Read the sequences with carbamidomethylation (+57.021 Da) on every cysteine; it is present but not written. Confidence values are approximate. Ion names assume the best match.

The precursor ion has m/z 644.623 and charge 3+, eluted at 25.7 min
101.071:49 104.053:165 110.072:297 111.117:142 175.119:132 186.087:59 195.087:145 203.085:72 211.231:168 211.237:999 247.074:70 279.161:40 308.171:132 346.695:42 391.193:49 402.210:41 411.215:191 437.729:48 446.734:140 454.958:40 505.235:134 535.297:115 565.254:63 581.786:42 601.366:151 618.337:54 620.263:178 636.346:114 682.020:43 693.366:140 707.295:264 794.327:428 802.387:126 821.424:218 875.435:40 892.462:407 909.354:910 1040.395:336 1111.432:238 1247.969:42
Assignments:
Imm-Q	101.071
Imm-M	104.053
Imm-H	110.072
y1	175.119
int. GQ	186.087
b2	195.087
int. AM	203.085
int. MD	247.074
b3	308.171
y3	391.193
b8-H2O(2+)	402.210
b8(2+)	411.215
b9-H2O(2+)	437.729
b9(2+)	446.734
y4	505.235
b5	535.297
b6-H2O	618.337
y5	620.263
b6	636.346
b7	693.366
y6	707.295
y7	794.327
b8	821.424
b9-NH3	875.435
b9	892.462
y8	909.354
y9	1040.395
y10	1111.432
Proposed peptide: GHLINTGQAMDSSDNSER
Estimated confidence: very strong
Elemental formula: C75H122N26O32S | Theoretical neutral mass: 1930.8439 Da | Intensity explained: 73% | Protein match: Transcription factor Sp3 (SP3, Q02447) | Species: Homo sapiens

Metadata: The analysed material came from Homo sapiens. Experimental condition: strain: U2OS; material: cells; extract: SUMO-modified peptides enriched; method: Q Exactive HF, fractionated; fraction: fraction 2. Fragmentation was carried out by HCD.